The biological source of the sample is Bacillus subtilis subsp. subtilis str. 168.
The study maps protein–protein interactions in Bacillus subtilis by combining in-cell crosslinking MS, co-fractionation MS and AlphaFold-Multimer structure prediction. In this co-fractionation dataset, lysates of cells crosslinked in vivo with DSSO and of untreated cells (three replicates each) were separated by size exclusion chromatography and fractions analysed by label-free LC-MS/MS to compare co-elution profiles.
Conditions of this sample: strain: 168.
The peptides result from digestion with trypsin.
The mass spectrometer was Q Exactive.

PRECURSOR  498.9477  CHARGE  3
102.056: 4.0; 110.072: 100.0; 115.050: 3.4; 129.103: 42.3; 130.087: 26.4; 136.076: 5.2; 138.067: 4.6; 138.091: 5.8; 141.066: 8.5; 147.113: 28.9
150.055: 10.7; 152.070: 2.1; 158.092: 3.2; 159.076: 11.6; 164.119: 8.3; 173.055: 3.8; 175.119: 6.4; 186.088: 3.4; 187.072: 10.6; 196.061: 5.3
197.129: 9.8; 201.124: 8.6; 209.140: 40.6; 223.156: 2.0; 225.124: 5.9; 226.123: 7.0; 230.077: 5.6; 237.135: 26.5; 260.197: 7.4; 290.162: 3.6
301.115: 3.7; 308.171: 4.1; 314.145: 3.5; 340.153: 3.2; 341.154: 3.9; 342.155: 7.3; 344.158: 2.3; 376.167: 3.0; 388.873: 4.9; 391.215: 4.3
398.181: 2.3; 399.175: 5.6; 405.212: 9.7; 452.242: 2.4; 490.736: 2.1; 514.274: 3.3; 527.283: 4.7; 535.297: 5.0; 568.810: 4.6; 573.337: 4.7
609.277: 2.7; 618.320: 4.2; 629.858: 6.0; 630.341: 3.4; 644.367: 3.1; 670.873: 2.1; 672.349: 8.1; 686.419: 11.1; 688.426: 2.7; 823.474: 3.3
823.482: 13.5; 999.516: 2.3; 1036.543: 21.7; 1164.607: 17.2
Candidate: HVALNHHINQALK, 0.99
PTMs: none
Molecular formula: C66H107N23O17
Calculated mass: 1493.8215 Da
Precursor mass error: -0.2 ppm
Cleavages seen: 10 of 12
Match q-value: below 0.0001
Protein: Protein translocase subunit SecA (secA, P28366)
Residues: 283-295
Taxon: Bacillus subtilis
Residues the ladder does not order: H1-V2, L4-N5
Ions assigned: immonium H 110.072; y1-H2O+ 129.103; y1-NH3+ 130.087; y1+ 147.113; a2+ 209.140; b2+ 237.135; y2+ 260.197; b3-H2O+ 290.162; b3+ 308.171; int(NQA) 314.145; b7++ 405.212; b5+ 535.297; y5+ 573.337; b11++ 618.320; y11++ 629.858; a6+ 644.367; y12-NH3++ 670.873; b6+ 672.349; y6+ 686.419; y7+ 823.482; b9+ 1036.543; b10+ 1164.607